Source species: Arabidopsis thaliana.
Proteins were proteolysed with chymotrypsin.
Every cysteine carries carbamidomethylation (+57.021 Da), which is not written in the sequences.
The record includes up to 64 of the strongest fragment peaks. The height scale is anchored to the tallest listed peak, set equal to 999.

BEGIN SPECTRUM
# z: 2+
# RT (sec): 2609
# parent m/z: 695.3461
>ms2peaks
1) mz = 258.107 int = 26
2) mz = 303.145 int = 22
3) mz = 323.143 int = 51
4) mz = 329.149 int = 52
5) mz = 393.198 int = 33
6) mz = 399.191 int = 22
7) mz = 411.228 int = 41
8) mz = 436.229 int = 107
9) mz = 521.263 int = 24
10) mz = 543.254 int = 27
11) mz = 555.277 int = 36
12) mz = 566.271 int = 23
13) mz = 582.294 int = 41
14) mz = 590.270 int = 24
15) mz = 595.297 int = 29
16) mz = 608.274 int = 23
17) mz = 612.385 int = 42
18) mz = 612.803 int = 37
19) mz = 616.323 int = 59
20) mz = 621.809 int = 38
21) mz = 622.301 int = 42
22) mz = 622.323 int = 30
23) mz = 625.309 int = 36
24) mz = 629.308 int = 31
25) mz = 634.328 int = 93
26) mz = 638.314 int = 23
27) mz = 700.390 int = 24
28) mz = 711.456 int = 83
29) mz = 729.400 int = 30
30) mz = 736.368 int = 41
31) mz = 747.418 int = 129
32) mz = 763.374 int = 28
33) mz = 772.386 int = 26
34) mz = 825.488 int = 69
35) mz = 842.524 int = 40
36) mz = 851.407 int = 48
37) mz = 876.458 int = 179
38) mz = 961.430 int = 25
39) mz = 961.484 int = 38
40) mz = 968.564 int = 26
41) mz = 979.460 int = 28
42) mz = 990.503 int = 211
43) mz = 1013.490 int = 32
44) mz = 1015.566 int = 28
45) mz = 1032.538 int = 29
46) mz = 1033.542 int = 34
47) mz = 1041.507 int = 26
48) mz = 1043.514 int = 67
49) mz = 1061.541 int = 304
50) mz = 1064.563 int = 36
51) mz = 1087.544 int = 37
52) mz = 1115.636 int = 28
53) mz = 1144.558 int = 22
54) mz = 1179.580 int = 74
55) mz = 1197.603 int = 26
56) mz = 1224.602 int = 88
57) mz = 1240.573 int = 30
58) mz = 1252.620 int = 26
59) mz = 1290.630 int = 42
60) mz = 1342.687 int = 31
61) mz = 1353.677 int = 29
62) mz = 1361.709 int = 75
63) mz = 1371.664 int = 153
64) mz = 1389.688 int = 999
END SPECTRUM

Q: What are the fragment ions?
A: b3 at 323.143; y2 at 329.149; b4 at 436.229; internal-PTIEN at 555.277; b6-18 at 616.323; b6 at 634.328; b7-18 at 729.400; b7 at 747.418; b8 at 876.458; b9 at 990.503; a10 at 1033.542; b10-18 at 1043.514; b10 at 1061.541; p at 1389.688

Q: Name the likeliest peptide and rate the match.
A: AHNLPTIENAFY [99%]

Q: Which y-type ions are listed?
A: y2.